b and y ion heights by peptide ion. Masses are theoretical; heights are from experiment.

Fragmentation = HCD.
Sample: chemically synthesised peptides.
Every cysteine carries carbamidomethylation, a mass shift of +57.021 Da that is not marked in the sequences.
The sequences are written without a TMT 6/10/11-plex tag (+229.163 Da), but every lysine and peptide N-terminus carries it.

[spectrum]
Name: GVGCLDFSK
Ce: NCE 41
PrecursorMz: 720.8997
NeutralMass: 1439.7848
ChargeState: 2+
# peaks
287.192 : 48% "b1"
376.276 : 38% "y1"
386.260 : 30% "b2"
443.282 : 17% "b3"
463.308 : 35% "y2"
603.312 : 37% "b4"
610.376 : 72% "y3"
716.396 : 14% "b5"
725.403 : 23% "y4"
831.423 : 100% "b6"
838.487 : 12% "y5"
978.492 : 17% "b7"
998.518 : 8% "y6"
1055.539 : 21% "y7"
1065.524 : 11% "b8"
1154.608 : 5% "y8"

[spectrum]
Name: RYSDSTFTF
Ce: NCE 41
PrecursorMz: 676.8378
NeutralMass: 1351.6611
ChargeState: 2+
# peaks
166.086 : 47% "y1"
267.134 : 32% "y2"
376.200 : 100% "b4++"
386.271 : 14% "b1"
419.716 : 22% "b5++"
470.240 : 27% "b6++"
543.775 : 13% "b7++"
549.335 : 3% "b2"
636.367 : 5% "b3"
751.394 : 69% "b4"
838.426 : 19% "b5"
939.473 : 31% "b6"
1086.542 : 7% "b7"

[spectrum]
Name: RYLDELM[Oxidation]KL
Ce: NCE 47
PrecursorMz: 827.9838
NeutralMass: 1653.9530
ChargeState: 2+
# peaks
386.271 : 39% "b1"
489.360 : 20% "y2"
549.335 : 11% "b2"
662.419 : 14% "b3"
777.446 : 100% "b4"
906.488 : 24% "b5"
1019.572 : 4% "b6"

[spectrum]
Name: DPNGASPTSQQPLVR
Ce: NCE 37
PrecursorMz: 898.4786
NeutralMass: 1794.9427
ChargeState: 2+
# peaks
175.119 : 20% "y1"
274.187 : 2% "y2"
345.197 : 100% "b1"
442.250 : 3% "b2"
484.324 : 15% "y4"
556.293 : 8% "b3"
612.383 : 4% "y5"
613.314 : 8% "b4"
684.351 : 16% "b5"
726.384 : 4% "y14++"
740.441 : 3% "y6"
771.383 : 22% "b6"
827.473 : 5% "y7"
928.521 : 2% "y8"
969.484 : 4% "b8"
1025.574 : 21% "y9"
1056.516 : 3% "b9"
1112.606 : 12% "y10"
1183.643 : 4% "y11"
1184.574 : 6% "b10"
1240.664 : 8% "y12"
1312.633 : 5% "b11"
1354.707 : 4% "y13"
1451.760 : 58% "y14"
1522.770 : 1% "b13"
1621.838 : 2% "b14"

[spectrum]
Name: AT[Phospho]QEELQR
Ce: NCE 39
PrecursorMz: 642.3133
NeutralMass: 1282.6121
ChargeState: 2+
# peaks
175.119 : 100% "y1"
301.207 : 44% "b1"
303.178 : 11% "y2"
416.262 : 49% "y3"
482.221 : 10% "b2"
545.304 : 34% "y4"
610.280 : 4% "b3"
674.347 : 12% "y5"
739.323 : 9% "b4"
802.405 : 35% "y6"
868.365 : 15% "b5"
981.449 : 5% "b6"
1109.508 : 2% "b7"

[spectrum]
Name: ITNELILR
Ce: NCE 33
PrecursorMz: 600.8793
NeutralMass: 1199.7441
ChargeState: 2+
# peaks
175.119 : 100% "y1"
343.254 : 50% "b1"
514.371 : 50% "y4"
687.387 : 75% "b4"
800.472 : 75% "b5"
858.504 : 50% "y7"
913.556 : 75% "b6"
1026.640 : 25% "b7"

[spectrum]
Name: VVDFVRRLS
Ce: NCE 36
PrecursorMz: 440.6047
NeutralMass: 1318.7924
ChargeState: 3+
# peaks
106.050 : 4% "y1"
266.172 : 2% "y4++"
315.706 : 2% "y5++"
329.239 : 29% "b1"
375.235 : 5% "y3"
389.240 : 100% "y6++"
428.307 : 20% "b2"
446.754 : 2% "y7++"
473.290 : 4% "b6++"
496.288 : 7% "y8++"
531.336 : 2% "y4"
543.334 : 94% "b3"
551.340 : 2% "b7++"
690.402 : 10% "b4"
789.471 : 1% "b5"

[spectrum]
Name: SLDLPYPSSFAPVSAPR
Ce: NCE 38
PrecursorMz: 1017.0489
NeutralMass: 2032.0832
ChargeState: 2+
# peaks
175.119 : 2% "y1"
272.172 : 6% "y2"
317.202 : 17% "b1"
343.209 : 3% "y3"
430.241 : 2% "y4"
430.286 : 7% "b2"
545.313 : 100% "b3"
626.362 : 7% "y6"
658.397 : 20% "b4"
697.399 : 3% "y7"
755.450 : 5% "b5"
844.468 : 2% "y8"
918.513 : 9% "b6"
931.500 : 2% "y9"
1018.532 : 2% "y10"
1115.584 : 13% "y11"
1278.648 : 3% "y12"
1375.700 : 22% "y13"
1407.736 : 1% "b11"
1488.785 : 11% "y14"
1603.812 : 2% "y15"

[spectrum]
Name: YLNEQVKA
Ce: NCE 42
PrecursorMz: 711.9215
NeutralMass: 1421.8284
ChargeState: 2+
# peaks
393.234 : 100% "b1"
447.313 : 49% "y2"
506.318 : 36% "b2"
546.381 : 27% "y3"
620.361 : 28% "b3"
667.398 : 4% "b7++"
674.440 : 17% "y4"
749.403 : 40% "b4"
803.482 : 12% "y5"
877.462 : 41% "b5"
917.525 : 12% "y6"
976.530 : 15% "b6"
1030.609 : 11% "y7"

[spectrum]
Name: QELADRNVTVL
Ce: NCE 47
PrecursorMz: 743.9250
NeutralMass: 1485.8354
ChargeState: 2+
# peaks
132.102 : 3% "y1"
231.170 : 12% "y2"
358.229 : 55% "b1"
471.764 : 20% "b6++"
487.271 : 100% "b2"
528.785 : 9% "b7++"
578.320 : 2% "b8++"
600.355 : 56% "b3"
628.843 : 2% "b9++"
671.393 : 37% "b4"
701.430 : 26% "y6"
786.419 : 45% "b5"
816.457 : 2% "y7"
887.495 : 6% "y8"
942.521 : 1% "b6"
1000.579 : 5% "y9"
1056.564 : 3% "b7"
1129.621 : 4% "y10"

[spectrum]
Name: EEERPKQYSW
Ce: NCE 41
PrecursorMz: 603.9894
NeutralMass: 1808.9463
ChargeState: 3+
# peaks
205.097 : 42% "y1"
292.129 : 42% "y2"
359.213 : 61% "b1"
387.203 : 20% "b4++"
455.193 : 4% "y3"
488.255 : 100% "b2"
597.335 : 24% "y7++"
614.359 : 20% "b6++"
617.298 : 69% "b3"
661.856 : 52% "y8++"
726.378 : 46% "y9++"
773.399 : 10% "b4"
803.435 : 7% "b9++"
870.452 : 26% "b5"
940.509 : 5% "y5"
1037.562 : 41% "y6"

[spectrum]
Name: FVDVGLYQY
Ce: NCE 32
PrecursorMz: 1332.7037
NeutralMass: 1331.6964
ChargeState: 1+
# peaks
310.140 : 1% "y2"
377.239 : 20% "b1"
476.307 : 16% "b2"
591.334 : 100% "b3"
690.402 : 30% "b4"
747.424 : 55% "b5"
860.508 : 48% "b6"
1023.571 : 24% "b7"
1151.630 : 13% "b8"